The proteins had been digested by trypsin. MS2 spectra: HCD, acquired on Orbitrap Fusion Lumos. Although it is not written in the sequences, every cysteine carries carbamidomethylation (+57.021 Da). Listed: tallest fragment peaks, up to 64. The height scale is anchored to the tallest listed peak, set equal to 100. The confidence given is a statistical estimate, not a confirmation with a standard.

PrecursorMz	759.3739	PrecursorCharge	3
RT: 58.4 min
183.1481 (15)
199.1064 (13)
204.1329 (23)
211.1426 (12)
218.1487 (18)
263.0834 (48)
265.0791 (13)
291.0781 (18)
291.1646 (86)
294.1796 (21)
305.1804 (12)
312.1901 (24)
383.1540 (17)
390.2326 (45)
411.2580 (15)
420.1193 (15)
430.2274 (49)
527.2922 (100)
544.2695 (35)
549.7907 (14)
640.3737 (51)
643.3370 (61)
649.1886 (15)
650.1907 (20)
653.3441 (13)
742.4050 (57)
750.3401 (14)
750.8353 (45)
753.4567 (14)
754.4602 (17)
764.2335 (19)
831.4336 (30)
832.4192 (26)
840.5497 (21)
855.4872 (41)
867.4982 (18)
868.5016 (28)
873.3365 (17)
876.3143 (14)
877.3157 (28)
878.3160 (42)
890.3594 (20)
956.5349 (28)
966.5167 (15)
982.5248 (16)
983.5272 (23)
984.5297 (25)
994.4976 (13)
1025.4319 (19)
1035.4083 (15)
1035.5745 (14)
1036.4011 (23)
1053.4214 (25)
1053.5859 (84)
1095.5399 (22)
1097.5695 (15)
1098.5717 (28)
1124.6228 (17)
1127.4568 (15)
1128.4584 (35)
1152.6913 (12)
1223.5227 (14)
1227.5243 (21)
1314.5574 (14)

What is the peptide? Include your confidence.
GSNGPAGEGYYVAPTLVVNPDAK
ID confidence: very high

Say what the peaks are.
y2 218.1487
PTL-H2O internal 294.1796
PTL internal 312.1901
PTLV internal 411.2580
y4 430.2274
y10^2+ 527.2922
y5 544.2695
y6 643.3370
y7 742.4050
y8 855.4872
b10-NH3 873.3365
b10 890.3594
y9 956.5349
a11 1025.4319
b11-H2O 1035.4083
y10-H2O 1035.5745
b11-NH3 1036.4011
b11 1053.4214
y10 1053.5859
y11 1124.6228
b13 1223.5227

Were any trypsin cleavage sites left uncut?
Count: 0.